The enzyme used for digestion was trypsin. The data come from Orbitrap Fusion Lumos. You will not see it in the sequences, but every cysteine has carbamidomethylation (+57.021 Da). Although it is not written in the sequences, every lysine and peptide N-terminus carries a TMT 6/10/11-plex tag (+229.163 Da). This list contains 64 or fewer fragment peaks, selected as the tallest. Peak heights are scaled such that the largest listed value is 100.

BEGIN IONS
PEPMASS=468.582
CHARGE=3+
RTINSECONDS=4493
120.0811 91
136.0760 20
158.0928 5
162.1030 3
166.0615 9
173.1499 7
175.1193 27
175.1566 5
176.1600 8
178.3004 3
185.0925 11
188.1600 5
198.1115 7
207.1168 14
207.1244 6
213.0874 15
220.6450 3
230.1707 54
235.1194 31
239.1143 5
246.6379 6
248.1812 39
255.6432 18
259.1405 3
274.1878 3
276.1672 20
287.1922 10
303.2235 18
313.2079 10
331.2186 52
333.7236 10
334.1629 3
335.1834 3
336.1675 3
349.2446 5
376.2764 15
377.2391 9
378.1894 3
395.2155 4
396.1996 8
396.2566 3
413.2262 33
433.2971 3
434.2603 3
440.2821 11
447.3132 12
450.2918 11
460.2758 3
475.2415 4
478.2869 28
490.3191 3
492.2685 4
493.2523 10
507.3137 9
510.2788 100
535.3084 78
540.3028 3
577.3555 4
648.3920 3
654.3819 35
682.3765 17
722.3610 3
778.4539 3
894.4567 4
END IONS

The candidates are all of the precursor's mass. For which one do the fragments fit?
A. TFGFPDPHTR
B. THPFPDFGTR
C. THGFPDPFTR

Candidate A. Number of matched b and y ions: 12 for A, 3 for B and 3 for C.

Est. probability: 99%
What each peak is: 175.1193 y1 +R, 276.1672 y2 +T, 413.2262 y3 +H, 207.1168 y3^2+, 510.2788 y4 +P, 255.6432 y4^2+, 722.3610 y6 +PD, 331.2186 b1 +T, 478.2869 b2 +F, 535.3084 b3 +G, 682.3765 b4 +F, 894.4567 b6 +PD, 158.0928 y1-NH3, 259.1405 y2-NH3, 395.2155 y3-H2O, 396.1996 y3-NH3, 198.1115 y3-H2O^2+, 492.2685 y4-H2O, 493.2523 y4-NH3, 246.6379 y4-H2O^2+, 460.2758 b2-H2O, 303.2235 a1, 450.2918 a2, 507.3137 a3, 654.3819 a4, 185.0925 int PD-CO, 207.1244 int PH-CO, 213.0874 int PD, 235.1194 int PH, 239.1143 int HT, 336.1675 int PHT, 120.0811 F immonium, 230.1707 tag ion